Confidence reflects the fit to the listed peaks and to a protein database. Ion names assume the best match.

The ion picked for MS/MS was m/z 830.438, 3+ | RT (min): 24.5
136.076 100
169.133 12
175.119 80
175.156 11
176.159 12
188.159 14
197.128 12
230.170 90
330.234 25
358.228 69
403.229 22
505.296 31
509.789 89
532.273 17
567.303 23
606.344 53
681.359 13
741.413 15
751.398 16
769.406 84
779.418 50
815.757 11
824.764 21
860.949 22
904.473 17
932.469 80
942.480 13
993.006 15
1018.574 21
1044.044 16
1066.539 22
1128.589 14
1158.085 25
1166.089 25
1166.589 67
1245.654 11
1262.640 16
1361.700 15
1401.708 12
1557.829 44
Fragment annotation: 136.076 [imm. Y]; 169.133 [PV-CO internal]; 175.119 [y1]; 197.128 [PV internal]; 230.170 [whole tag]; 330.234 [a1]; 358.228 [b1]; 403.229 [y3]; 505.296 [b2]; 509.789 [y6++]; 532.273 [y4]; 567.303 [y7++]; 606.344 [b3]; 681.359 [y9++]; 741.413 [a4]; 751.398 [b4-H2O]; 769.406 [b4]; 779.418 [y11++]; 824.764 [prec-NH3+++]; 860.949 [y12++]; 904.473 [a5]; 932.469 [b5]; 942.480 [y13++]; 993.006 [y14++]; 1018.574 [y6]; 1044.044 [b13++]; 1066.539 [y15++]; 1128.589 [b7]; 1158.085 [b15++]; 1262.640 [y8]; 1361.700 [y9]; 1557.829 [y11]
Best candidate: [TMT6plex]-QFTYYPVVEDK[TMT6plex]EEVER (0.99)
PTMs: a TMT 6/10/11-plex tag on the N-terminus and a TMT 6/10/11-plex tag on K11 | Monoisotopic mass: 2488.2892 Da | Cleavages seen: 12 of 15 | From protein: Nuclear factor NF-kappa-B p100 subunit (NFKB2, P98150) | Neutral mass: 2488.292 Da | Stretches of unproven order: P6-V7, K11-E12, V14-E15

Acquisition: The sample was prepared from Gallus gallus. Recorded for this sample: strain: specific-pathogen-free chicken; material: bursa of Fabricius; fraction: 5. Digestion protease: trypsin. The fragmentation method was HCD, and the measurements were made on Q Exactive Plus.